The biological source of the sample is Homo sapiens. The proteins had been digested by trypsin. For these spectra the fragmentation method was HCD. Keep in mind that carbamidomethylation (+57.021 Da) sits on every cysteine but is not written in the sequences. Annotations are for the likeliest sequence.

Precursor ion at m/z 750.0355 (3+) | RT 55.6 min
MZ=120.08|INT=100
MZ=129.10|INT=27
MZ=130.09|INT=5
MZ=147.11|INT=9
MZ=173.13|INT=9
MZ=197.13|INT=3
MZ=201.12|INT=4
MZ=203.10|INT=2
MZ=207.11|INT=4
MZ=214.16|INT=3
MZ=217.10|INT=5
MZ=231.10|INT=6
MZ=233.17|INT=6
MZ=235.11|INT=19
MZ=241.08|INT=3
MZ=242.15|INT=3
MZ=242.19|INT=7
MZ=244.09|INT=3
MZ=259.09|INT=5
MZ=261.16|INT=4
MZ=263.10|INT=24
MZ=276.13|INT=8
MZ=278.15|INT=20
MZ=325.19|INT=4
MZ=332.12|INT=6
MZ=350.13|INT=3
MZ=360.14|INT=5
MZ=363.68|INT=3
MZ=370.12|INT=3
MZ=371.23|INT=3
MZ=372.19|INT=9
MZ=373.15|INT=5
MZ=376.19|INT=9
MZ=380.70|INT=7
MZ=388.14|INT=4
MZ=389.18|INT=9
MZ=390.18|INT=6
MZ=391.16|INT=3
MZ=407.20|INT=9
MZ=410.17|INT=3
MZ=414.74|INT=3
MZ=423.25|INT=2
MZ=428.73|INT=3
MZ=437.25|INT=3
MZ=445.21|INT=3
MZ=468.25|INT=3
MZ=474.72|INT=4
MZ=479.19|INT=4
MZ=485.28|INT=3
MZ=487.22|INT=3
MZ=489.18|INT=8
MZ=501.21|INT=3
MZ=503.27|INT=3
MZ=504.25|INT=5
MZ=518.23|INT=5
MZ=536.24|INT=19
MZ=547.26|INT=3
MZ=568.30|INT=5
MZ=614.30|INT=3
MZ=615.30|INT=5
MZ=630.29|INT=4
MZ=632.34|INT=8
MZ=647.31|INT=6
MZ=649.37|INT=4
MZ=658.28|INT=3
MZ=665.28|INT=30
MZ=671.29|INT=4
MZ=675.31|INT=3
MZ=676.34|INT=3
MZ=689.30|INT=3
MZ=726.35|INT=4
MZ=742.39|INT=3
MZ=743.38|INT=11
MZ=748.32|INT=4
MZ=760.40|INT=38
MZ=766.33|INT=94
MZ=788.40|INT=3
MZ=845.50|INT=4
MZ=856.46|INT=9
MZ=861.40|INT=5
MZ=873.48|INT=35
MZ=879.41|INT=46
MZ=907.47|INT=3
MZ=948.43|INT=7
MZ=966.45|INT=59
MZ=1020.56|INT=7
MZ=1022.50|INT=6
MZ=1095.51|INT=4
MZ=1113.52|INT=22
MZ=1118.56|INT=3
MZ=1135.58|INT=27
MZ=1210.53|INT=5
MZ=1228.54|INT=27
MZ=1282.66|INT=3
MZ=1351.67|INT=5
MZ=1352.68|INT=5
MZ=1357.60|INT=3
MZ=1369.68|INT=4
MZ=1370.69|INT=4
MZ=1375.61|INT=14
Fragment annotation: 147.11 y1 +K; 278.15 y2 +M; 407.20 y3 +E; 536.24 y4 +E; 665.28 y5 +E; 766.33 y6 +T; 879.41 y7 +L; 966.45 y8 +S; 1113.52 y9 +F; 1228.54 y10 +D; 1375.61 y11 +F; 242.19 b2 +IK; 371.23 b3 +E; 485.28 b4 +N; 632.34 b5 +F; 760.40 b6 +Q; 380.70 b6^2+; 873.48 b7 +I; 437.25 b7^2+; 1020.56 b8 +F; 1135.58 b9 +D; 568.30 b9^2+; 1282.66 b10 +F; 1369.68 b11 +S; 129.10 y1-H2O; 130.09 y1-NH3; 389.18 y3-H2O; 518.23 y4-H2O; 748.32 y6-H2O; 861.40 y7-H2O; 948.43 y8-H2O; 474.72 y8-H2O^2+; 1095.51 y9-H2O; 1210.53 y10-H2O; 1357.60 y11-H2O; 468.25 b4-NH3; 742.39 b6-H2O; 743.38 b6-NH3; 372.19 b6-NH3^2+; 856.46 b7-NH3; 428.73 b7-NH3^2+; 1118.56 b9-NH3; 1351.67 b11-H2O; 676.34 b11-H2O^2+; 173.13 internal SL-CO; 201.12 internal SL; 203.10 internal TE-CO; 207.11 internal FS-CO; 214.16 internal QI-CO; 217.10 internal FS-H2O; 231.10 internal TE; 233.17 internal IF-CO; 235.11 internal FS; 241.08 internal EE-H2O; 242.15 internal QI; 244.09 internal EN; 259.09 internal EE; 261.16 internal IF; 263.10 internal FD; 276.13 internal FQ; 332.12 internal DFS-H2O; 350.13 internal DFS; 360.14 internal TEE; 370.12 internal EEE-H2O; 373.15 internal ENF-H2O; 376.19 internal IFD; 388.14 internal EEE; 390.18 internal NFQ; 391.16 internal ENF; 410.17 internal FDF; 489.18 internal TEEE; 504.25 internal QIFD; 120.08 F immonium; 1352.68 b11-H2O M+1; 1370.69 b11 M+1
Peptide: IKENFQIFDFSLTEEEMK 0.99
Elemental formula: C102H154N22O33S | Precursor mass error: +3.4 ppm | Organism: Homo sapiens | Precursor neutral mass: 2247.085 Da